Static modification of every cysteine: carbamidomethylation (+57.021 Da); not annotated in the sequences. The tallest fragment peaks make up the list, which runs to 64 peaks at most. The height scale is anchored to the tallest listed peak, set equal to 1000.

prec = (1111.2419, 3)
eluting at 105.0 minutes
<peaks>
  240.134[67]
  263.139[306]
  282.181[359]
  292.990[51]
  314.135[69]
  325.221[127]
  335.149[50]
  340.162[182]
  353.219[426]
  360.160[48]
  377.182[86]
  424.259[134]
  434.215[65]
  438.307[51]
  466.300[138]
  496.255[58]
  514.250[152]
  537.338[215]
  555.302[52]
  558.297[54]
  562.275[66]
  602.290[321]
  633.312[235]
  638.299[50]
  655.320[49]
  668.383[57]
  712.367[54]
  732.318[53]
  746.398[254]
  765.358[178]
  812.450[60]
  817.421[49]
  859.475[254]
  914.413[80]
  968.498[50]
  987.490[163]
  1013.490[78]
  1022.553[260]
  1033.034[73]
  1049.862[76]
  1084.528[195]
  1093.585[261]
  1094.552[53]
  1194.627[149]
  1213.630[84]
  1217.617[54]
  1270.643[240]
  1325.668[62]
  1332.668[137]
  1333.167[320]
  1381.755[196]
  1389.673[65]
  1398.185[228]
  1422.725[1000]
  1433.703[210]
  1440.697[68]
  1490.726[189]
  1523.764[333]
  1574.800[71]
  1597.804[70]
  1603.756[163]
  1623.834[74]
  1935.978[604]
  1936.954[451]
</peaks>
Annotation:
y2 +CR: 335.149
y3 +V: 434.215
y4 +Q: 562.275
y5 +A: 633.312
y6 +L: 746.398
y7 +L: 859.475
y8 +Y: 1022.553
y9 +A: 1093.585
y10 +T: 1194.627
y11 +M: 1325.668
y12 +P: 1422.725
y13 +T: 1523.764
y17: 1935.978
y17²⁺: 968.498
y24²⁺: 1332.668
y25²⁺ +M: 1398.185
y26²⁺ +A: 1433.703
y29³⁺ +PAL: 1049.862
b3 +IAP: 282.181
b4 +A: 353.219
b5 +L: 466.300
b6 +A: 537.338
b7 +M: 668.383
y25-NH3²⁺: 1389.673
a4: 325.221
a5: 438.307
int. APA: 240.134
int. PSE: 314.135
int. PSEVT: 514.250
y24²⁺ iso1: 1333.167
Interpretation: IAPALAMGNCVVAKPSEVTPMTAYLLAQVCR, very high, 99%
Precursor error: +2.3 ppm
Backbone bonds with an ion: 19 of 30
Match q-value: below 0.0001
Protein match: 2-aminomuconic semialdehyde dehydrogenase (MXAN_0921, Q1DDU1)
Order not shown by the fragments: I1-A2, G8-K14, P15-V18, C30-R31

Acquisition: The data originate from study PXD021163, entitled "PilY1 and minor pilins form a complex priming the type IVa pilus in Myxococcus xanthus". The biological source of the sample is Myxococcus xanthus DK 1622. Conditions of this sample: strain: DK1622 derivative. Proteins were digested with trypsin. Instrument = Q Exactive.